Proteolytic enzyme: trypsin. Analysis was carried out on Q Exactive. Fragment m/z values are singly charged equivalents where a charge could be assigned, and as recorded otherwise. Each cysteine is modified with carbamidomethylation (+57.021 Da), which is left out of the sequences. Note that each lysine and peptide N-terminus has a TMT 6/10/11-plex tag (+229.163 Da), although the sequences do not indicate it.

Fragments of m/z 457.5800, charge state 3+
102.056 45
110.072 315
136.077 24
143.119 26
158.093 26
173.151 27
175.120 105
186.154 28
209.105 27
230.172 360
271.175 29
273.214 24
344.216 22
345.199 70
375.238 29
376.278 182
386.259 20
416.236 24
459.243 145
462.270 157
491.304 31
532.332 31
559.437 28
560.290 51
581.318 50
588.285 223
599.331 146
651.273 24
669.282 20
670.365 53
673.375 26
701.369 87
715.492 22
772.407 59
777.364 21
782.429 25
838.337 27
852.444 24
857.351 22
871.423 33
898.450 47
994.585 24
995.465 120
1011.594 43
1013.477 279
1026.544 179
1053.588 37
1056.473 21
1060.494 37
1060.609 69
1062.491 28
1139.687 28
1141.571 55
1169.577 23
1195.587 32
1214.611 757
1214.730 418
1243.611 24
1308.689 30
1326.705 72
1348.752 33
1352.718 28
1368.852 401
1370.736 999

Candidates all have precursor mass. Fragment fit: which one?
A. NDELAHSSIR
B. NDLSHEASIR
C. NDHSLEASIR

NDELAHSSIR, candidate A.

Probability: 99%
Annotation: 175.12 y1 +R, 375.24 y3 +SI, 462.27 y4 +S, 599.33 y5 +H, 670.37 y6 +A, 344.22 b1 +N, 459.24 b2 +D, 588.29 b3 +E, 701.37 b4 +L, 772.41 b5 +A, 158.09 y1-17, 271.18 y2-17, 581.32 y5-18, 560.29 a3, 673.38 a4, 1370.74 precursor, 102.06 imm(E), 110.07 imm(H), 230.17 intact tag